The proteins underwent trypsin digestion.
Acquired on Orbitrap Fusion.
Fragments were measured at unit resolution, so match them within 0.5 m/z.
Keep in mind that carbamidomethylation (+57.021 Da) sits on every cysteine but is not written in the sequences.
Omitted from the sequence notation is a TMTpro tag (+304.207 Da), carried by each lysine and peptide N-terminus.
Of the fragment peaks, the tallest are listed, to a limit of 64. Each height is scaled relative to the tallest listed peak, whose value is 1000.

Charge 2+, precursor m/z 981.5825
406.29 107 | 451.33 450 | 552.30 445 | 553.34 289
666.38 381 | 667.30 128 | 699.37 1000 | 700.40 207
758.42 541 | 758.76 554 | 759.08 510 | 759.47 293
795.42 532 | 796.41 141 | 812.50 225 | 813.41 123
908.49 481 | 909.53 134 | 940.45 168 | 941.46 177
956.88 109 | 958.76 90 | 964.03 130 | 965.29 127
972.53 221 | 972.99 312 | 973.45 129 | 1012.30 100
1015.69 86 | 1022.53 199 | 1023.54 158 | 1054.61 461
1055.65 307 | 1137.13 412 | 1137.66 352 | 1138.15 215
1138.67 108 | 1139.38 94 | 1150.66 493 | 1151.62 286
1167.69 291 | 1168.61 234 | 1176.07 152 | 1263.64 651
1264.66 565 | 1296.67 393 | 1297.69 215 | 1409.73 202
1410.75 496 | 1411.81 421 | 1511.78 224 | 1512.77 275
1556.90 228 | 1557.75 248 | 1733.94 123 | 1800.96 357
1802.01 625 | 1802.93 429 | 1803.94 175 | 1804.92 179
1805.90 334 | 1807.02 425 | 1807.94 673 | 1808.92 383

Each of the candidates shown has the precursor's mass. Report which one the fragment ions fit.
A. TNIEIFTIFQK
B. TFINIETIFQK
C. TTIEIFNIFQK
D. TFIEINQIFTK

D
Matched b and y ions: 6 for A, 10 for B, 4 for C and 20 for D.

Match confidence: confident
Ion assignments:
406.29	b1
451.33	y1
552.30	y2
666.38	b3
667.30	b3 M+1
699.37	y3
700.40	y3 M+1
795.42	b4
796.41	b4 M+1
812.50	y4
813.41	y4 M+1
908.49	b5
909.53	b5 M+1
940.45	y5
972.99	prec-H2O++
1022.53	b6
1023.54	b6 M+1
1054.61	y6
1055.65	y6 M+1
1150.66	b7
1151.62	b7 M+1
1167.69	y7
1168.61	y7 M+1
1263.64	b8
1264.66	b8 M+1
1296.67	y8
1297.69	y8 M+1
1409.73	y9
1410.75	b9
1411.81	b9 M+1
1511.78	b10
1556.90	y10
1557.75	y10 M+1